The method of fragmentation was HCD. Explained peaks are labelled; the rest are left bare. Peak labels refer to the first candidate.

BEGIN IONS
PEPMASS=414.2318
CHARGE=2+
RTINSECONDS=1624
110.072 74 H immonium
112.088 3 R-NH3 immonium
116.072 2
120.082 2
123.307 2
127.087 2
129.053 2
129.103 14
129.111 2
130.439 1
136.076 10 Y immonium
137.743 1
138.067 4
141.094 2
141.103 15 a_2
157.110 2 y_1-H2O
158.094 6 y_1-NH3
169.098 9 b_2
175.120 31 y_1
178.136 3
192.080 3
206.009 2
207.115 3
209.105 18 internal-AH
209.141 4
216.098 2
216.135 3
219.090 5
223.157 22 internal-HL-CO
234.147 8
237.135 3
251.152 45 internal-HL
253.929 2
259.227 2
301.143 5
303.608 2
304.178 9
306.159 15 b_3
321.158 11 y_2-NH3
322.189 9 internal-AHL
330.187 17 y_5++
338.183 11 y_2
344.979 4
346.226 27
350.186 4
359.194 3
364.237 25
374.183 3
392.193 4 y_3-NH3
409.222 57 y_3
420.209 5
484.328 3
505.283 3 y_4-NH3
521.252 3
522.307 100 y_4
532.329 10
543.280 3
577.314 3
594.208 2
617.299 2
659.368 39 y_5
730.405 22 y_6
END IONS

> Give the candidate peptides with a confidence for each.
PAHLAYR (very high)

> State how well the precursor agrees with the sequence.
Expected m/z 414.2298; deviation +4.9 ppm.